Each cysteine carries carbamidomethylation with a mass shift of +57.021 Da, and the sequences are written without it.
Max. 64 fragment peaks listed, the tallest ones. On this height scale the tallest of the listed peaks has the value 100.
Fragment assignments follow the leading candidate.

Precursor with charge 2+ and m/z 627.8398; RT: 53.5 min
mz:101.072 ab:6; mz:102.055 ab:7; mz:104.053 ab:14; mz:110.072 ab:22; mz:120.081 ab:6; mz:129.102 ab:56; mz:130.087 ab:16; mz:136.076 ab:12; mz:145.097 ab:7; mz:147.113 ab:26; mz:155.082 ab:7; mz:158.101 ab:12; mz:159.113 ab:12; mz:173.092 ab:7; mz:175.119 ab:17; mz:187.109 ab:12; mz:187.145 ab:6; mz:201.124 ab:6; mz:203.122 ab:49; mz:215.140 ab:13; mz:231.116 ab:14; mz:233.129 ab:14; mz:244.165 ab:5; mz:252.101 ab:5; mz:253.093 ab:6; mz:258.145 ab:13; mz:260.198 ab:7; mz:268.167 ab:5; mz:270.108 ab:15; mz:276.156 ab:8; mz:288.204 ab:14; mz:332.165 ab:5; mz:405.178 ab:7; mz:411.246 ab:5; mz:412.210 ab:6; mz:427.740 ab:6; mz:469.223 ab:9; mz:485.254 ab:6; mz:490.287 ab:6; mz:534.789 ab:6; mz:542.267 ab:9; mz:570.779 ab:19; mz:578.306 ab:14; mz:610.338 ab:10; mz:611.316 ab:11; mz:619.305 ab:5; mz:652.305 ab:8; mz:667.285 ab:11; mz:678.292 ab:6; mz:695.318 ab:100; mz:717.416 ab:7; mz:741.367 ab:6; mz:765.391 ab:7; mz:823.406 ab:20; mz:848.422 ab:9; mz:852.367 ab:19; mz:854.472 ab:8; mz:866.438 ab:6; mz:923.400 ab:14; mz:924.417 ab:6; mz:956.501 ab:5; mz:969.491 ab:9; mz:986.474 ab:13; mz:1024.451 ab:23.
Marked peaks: [(147.113, "y1 +K"), (276.156, "y2 +E"), (490.287, "y4 +TL"), (717.416, "y6 +NI"), (854.472, "y7 +H"), (427.740, "y7++"), (485.254, "y8++ +D"), (534.789, "y9++ +V"), (578.306, "y10++ +S"), (187.109, "b2 +VS"), (652.305, "b6"), (765.391, "b7 +I"), (866.438, "b8 +T"), (129.102, "y1-H2O"), (130.087, "y1-NH3"), (258.145, "y2-H2O"), (268.167, "b3-H2O"), (848.422, "b8-H2O"), (159.113, "a2"), (102.055, "immonium E"), (110.072, "immonium H")]
Putative peptide: VSVDHNITLEK (prob. 0.99)
Mods: none | Molecular formula: C54H91N15O19 | Calculated monoisotopic mass: 1253.6616 Da | Precursor mass error: +2.8 ppm | Explained intensity: 32% | Precursor neutral mass: 1253.665 Da | Residues whose order the peaks leave open: none

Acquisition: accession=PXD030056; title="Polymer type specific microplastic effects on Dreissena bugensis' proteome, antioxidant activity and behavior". The sample is from Dreissena rostriformis bugensis. Conditions of this sample: material: digestive gland. Cleavage enzyme: trypsin. Data were collected on Q Exactive HF-X.